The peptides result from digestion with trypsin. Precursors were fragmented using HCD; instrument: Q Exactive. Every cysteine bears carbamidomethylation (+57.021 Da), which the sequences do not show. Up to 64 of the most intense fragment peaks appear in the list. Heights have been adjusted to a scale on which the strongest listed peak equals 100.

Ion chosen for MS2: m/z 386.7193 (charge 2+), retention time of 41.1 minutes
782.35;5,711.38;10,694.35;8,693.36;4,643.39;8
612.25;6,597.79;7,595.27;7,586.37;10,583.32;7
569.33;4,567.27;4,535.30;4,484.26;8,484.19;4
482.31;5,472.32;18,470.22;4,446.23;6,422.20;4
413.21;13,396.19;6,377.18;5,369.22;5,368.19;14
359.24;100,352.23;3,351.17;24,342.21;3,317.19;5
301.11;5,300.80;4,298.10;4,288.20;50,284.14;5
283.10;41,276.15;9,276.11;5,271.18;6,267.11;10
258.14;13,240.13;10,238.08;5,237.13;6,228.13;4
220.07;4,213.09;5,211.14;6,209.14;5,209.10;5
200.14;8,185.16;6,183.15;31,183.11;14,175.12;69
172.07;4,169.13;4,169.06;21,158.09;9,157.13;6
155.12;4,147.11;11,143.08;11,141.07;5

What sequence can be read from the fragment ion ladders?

For the precursor at m/z 386.7193 in charge state 2+, the neutral mass is 771.424 Da.

Here is the y series, read from the C-terminus and starting from water plus a proton (19.018):
y1 175.12: +156.10 = R
y2 288.20: +113.08 = L/I
y3 359.24: +71.04 = A
y4 472.32: +113.08 = L/I
y5 586.37: +114.05 = N
y6 643.39: +57.02 = G
Delta mass, final y ion to intact peptide (MH+): 129.04 = E

Assigned peptide EGNIAIR, theoretical mass 771.424 Da. Note that the steps do not separate L from I.

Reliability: 99%
Annotated peaks:
* 175.12 = y1
* 288.20 = y2
* 359.24 = y3
* 472.32 = y4
* 586.37 = y5
* 643.39 = y6
* 301.11 = b3
* 158.09 = y1-NH3
* 271.18 = y2-NH3
* 342.21 = y3-NH3
* 169.06 = b2-H2O
* 283.10 = b3-H2O
* 396.19 = b4-H2O
* 172.07 = internal GN
* 200.14 = internal NI-CO
* 228.13 = internal NI